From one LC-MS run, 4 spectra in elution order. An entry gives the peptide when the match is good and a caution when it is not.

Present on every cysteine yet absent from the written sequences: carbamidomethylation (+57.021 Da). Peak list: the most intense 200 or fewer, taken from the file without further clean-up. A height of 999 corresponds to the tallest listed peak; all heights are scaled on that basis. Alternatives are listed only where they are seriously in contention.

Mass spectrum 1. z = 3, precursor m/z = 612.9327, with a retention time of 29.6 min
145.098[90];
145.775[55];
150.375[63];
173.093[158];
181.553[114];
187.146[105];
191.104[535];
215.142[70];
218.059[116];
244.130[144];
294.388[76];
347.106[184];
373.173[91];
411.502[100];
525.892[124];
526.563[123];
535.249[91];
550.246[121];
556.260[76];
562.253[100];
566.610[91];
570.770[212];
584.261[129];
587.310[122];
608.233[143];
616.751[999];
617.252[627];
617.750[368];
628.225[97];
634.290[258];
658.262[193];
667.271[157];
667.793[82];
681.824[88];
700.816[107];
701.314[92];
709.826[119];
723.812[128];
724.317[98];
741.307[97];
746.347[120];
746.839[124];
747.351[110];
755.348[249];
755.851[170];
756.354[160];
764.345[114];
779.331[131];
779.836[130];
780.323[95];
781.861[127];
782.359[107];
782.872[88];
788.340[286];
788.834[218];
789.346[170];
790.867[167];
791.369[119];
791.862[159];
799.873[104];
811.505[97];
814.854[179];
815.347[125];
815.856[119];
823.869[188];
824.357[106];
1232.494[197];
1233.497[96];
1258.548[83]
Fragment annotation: nothing assigned
Assignment: unassigned

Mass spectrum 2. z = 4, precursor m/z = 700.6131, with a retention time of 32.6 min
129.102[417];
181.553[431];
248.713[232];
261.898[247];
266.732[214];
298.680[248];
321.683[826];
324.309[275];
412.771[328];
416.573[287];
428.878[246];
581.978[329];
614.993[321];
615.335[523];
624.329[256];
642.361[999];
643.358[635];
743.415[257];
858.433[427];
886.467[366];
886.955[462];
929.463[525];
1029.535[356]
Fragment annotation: nothing assigned
Assignment: no reliable match

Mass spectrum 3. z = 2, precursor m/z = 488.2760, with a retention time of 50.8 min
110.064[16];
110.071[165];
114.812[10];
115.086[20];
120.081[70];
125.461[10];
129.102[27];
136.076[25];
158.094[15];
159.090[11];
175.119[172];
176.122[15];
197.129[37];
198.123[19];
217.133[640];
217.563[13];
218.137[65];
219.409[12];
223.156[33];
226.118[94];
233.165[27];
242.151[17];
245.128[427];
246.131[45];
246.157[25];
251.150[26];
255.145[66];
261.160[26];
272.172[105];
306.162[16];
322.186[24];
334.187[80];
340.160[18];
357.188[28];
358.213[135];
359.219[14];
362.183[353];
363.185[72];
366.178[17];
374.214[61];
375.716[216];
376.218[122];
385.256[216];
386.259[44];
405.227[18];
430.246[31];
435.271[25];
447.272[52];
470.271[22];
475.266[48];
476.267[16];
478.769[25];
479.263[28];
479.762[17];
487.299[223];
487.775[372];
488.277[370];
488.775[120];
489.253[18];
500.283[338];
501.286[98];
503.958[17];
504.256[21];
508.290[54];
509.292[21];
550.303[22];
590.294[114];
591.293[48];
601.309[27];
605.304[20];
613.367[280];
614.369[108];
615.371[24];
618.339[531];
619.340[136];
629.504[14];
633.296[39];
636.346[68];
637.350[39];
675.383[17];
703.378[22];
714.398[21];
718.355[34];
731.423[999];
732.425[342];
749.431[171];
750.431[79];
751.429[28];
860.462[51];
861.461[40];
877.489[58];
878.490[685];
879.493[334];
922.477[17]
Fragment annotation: nothing assigned
Assignment: no confident match

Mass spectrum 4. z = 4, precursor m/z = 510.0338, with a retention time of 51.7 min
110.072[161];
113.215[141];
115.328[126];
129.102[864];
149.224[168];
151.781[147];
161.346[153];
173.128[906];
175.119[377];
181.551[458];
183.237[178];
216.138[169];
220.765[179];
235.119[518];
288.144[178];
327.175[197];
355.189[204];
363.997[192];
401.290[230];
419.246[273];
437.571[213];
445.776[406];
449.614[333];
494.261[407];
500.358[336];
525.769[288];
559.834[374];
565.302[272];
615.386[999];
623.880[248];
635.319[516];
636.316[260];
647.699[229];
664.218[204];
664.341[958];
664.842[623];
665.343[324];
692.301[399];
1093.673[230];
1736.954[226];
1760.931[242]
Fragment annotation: nothing assigned
Assignment: no peptide assigned

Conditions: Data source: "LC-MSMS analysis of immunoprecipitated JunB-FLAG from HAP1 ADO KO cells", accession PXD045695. The sample originates from Homo sapiens. Flag-Trap immunoprecipitation of JUNB-FLAG, on-bead reduction (DTT), alkylation (chloroacetamide), overnight Arg-C digestion, C18 desalting; nanoLC (Ultimate 3000, EASY-spray) coupled to Orbitrap Eclipse, label-free DDA. The sample: strain: HAP1; material: cells; genotype: ADO knockout, transfected with JUNB-FLAG plasmid; health: chronic myelogenous leukemia derived cell line; treatment: non-targeting control siRNA; dose: 25 nM siRNA; medium: IMDM; extract: JUNB-FLAG immunoprecipitation (Flag-Trap), Arg-C digest. These are HCD spectra acquired on Orbitrap Eclipse.